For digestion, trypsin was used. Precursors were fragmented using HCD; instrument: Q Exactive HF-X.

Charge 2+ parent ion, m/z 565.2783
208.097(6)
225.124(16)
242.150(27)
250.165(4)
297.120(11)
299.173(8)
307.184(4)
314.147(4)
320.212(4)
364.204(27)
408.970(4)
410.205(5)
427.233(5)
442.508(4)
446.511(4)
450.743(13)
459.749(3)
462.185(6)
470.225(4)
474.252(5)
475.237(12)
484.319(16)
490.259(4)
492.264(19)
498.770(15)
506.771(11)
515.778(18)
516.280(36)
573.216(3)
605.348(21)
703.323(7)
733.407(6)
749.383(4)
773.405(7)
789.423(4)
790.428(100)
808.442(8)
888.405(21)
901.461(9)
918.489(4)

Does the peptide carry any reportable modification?
Yes. Mods: phosphorylation on S9 and a heavy SILAC label on R10.

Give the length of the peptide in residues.
The peptide is 10 residues long.

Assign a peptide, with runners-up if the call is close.
LQGQLQGGS[+79.9663]R[+6.0201] (firm)

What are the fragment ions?
  225.124 b2-NH3+
  242.150 b2+
  250.165 y2-H3PO4+
  299.173 b3+
  307.184 y3-H3PO4+
  314.147 QGQ internal
  364.204 y4-H3PO4+
  410.205 b4-NH3+
  427.233 b4+
  459.749 y9-H3PO4++
  462.185 y4+
  492.264 y5-H3PO4+
  573.216 y5-NH3+
  605.348 y6-H3PO4+
  703.323 y6+
  733.407 y7-H3PO4+
  790.428 y8-H3PO4+
  888.405 y8+
  918.489 y9-H3PO4+

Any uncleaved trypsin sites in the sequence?
The peptide contains none.

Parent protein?
Conserved oligomeric Golgi complex subunit 5 (COG5, Q9UP83), residues 189 to 198.

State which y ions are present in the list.
y4, y6 and y8.

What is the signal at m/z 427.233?
The ion observed at m/z 427.233 is b4+. It represents the first 4 residues (LQGQ), charge 1+.